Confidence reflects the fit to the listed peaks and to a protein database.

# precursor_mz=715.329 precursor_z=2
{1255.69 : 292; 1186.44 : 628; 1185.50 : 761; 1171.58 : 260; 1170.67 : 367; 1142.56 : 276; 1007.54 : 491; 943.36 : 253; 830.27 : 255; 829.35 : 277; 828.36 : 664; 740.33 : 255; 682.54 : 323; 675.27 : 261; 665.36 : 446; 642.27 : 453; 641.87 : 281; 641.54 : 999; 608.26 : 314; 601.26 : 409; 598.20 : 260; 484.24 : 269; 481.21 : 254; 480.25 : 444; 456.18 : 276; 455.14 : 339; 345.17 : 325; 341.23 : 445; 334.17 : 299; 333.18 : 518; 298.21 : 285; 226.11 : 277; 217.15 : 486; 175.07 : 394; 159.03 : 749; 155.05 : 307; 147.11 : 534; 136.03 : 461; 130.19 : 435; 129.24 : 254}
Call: FPGANDYGQFWK (prob. 0.99)
PTMs: none
Chemical formula: C69H88N16O18
Monoisotopic mass: 1428.6463 Da
Cleavages seen: 9 of 11
Protein: Beta-ketoacyl synthase (Tery_3819, Q10Y11)
Residues: 19-30
Neutral mass: 1428.643 Da
Peak annotations: 136.03 imm. Y | 147.11 y1 | 159.03 imm. W | 217.15 a2 | 333.18 y2 | 345.17 a4 | 480.25 y3 | 608.26 y4 | 642.27 y11++ | 665.36 y5 | 828.36 y6 | 829.35 y6 isotope | 943.36 y7 | 1185.50 y10 | 1186.44 y10 isotope

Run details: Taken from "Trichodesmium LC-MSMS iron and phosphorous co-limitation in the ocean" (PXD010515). Organism of origin: Trichodesmium erythraeum IMS101. Recorded for this sample: strain: IMS101. Digestion was done with trypsin. Acquisition instrument: Orbitrap Fusion. MS2 resolution: low (0.5 m/z tolerance).